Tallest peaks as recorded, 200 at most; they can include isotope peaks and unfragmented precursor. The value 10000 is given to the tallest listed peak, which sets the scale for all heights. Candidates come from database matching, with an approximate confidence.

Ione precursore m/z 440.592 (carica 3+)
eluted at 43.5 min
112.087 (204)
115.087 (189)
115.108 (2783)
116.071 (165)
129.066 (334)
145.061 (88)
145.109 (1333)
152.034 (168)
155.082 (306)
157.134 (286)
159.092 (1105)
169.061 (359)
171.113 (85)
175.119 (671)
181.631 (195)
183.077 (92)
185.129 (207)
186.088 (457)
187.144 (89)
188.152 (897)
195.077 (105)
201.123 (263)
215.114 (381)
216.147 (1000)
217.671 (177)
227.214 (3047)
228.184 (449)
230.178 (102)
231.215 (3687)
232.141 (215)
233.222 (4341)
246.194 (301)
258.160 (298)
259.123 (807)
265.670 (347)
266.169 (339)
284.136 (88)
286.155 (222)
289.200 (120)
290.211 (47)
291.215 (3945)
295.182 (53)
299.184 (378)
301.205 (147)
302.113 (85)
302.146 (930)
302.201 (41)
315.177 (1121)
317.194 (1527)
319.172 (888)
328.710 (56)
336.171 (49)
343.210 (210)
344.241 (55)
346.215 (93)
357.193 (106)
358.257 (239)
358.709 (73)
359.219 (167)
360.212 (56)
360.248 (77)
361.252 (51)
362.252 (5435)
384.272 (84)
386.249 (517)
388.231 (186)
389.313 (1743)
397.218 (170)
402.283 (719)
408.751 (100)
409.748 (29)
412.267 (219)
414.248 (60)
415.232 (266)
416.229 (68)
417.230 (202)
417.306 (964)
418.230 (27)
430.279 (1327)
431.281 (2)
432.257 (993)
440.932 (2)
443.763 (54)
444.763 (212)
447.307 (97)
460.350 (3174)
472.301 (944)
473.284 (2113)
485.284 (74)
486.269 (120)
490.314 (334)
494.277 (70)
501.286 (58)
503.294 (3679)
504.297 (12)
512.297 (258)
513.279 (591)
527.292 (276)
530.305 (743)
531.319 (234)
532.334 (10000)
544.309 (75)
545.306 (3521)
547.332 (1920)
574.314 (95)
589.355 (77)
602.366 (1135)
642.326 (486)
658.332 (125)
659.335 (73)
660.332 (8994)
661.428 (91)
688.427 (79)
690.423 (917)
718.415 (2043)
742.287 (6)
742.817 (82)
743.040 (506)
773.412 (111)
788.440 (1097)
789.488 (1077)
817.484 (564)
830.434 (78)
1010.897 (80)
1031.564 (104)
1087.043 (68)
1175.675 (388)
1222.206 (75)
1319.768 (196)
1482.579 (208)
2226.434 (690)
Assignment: [iTRAQ4plex]-K[iTRAQ4plex]DWVALSGR
ID confidence: highly likely, 90%
Runners-up: n/a
Mods: an iTRAQ 4-plex tag on the N-terminus and an iTRAQ 4-plex tag on K1
Molecular formula: C54[13C]6H98N16[15N]2O15
Calculated monoisotopic mass: 1318.7601 Da
Share of listed intensity explained: 35%
Cleavages seen: 8 of 8
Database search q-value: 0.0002
Precursor neutral mass: 1318.754 Da
Residues whose order the peaks leave open: none
Ions assigned: y1+ 175.12; y2+ 232.14; y3+ 319.17; y4+ 432.26; y5+ 503.29; y6+ 602.37; y7+ 788.44; b1+ 417.31; b2+ 532.33; b3+ 718.42; b4+ 817.48; b5++ 444.76; y2-NH3+ 215.11; y3-NH3+ 302.15; y4-H2O+ 414.25; y4-NH3+ 415.23; y5-H2O+ 485.28; y5-NH3+ 486.27; b2-NH3++ 258.16; a1+ 389.31; a3+ 690.42; a4+ 789.49; p+ 1319.77; int WVA 357.19; R-NH3 immonium 112.09; W immonium 159.09; tag ion 145.11; tag reporter 115.11; y5+ iso1 504.30
Probable second peptide in the scan: [iTRAQ4plex]-ATLDDLGQAK[iTRAQ4plex] (3+, m/z 440.59): y1+ 291.22; b2+ 317.19; y2+ 362.25; b3+ 430.28; y3+ 490.31; b4+ 545.31; y4+ 547.33; b5+ 660.33; b6+ 773.41; b7+ 830.43

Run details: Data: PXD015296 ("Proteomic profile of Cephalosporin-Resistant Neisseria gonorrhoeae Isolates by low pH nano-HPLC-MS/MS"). Origin (species): Neisseria gonorrhoeae. Sample details: material: cells; medium: GC agar; time: 20 h growth; extract: whole-cell lysate, tryptic peptides; itraq channels: reference strain ATCC 49226 (114) and three cephalosporin-resistant clinical isolates (115, 116, 117). Digestion protease: trypsin. Mass spectrometer: Q Exactive.